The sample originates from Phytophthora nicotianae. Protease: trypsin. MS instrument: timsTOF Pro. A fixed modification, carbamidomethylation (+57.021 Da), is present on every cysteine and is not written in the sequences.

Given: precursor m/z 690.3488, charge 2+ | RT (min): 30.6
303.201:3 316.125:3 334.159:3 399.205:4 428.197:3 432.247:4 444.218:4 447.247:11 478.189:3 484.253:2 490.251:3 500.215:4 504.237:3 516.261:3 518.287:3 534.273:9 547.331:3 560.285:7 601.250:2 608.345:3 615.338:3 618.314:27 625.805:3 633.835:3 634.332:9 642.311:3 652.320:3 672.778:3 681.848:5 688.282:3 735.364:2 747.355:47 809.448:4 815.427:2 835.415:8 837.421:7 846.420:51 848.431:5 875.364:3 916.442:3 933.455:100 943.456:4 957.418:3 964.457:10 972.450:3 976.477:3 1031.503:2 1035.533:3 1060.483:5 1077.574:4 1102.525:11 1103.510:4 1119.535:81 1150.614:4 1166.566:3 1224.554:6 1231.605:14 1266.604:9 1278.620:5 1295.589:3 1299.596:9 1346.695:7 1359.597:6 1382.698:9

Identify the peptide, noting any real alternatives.
LFWSVEGEEGVK
Confidence: 0.99

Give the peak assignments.
m/z 303.201: y3
m/z 334.159: int(FW)
m/z 432.247: y4
m/z 516.261: b4-H2O
m/z 534.273: b4
m/z 618.314: y6
m/z 747.355: y7
m/z 846.420: y8
m/z 933.455: y9
m/z 1119.535: y10
m/z 1266.604: y11